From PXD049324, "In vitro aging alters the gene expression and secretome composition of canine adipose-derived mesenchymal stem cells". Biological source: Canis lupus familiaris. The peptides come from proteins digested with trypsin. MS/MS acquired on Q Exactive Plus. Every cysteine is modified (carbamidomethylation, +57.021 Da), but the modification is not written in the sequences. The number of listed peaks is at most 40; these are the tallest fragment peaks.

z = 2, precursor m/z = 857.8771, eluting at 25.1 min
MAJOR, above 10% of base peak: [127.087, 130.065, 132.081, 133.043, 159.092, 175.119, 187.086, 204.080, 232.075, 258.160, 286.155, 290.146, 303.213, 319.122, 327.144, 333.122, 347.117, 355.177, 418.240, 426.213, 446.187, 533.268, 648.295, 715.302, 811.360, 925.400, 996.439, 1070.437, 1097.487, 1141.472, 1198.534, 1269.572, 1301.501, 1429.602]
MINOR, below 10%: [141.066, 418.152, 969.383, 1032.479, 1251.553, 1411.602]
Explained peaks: 133.04 -> immonium C(cam) | 159.09 -> immonium W | 204.08 -> int(CA-CO) | 232.08 -> int(CA) | 258.16 -> a2 | 286.16 -> b2 | 303.21 -> y2 | 319.12 -> int(WC-CO) | 333.12 -> int(CAT) | 347.12 -> int(WC) | 418.15 -> int(WCA) | 418.24 -> y3 | 446.19 -> b3 | 533.27 -> y4 | 648.30 -> y5 | 715.30 -> y12 2+ | 811.36 -> y6 | 925.40 -> y7 | 996.44 -> y8 | 1097.49 -> y9 | 1198.53 -> y10 | 1251.55 -> y11-H2O | 1269.57 -> y11 | 1411.60 -> y12-H2O | 1429.60 -> y12
Leading candidate: VWCATTANYDDDRK
ID confidence: 99%
Modified residues: only the fixed ones
Theoretical neutral mass: 1713.7417 Da
Error: -1.2 ppm
Bond coverage: 11 of 13
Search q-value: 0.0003
Neutral mass: 1713.740 Da
Residues the ladder does not order: V1-W2, R13-K14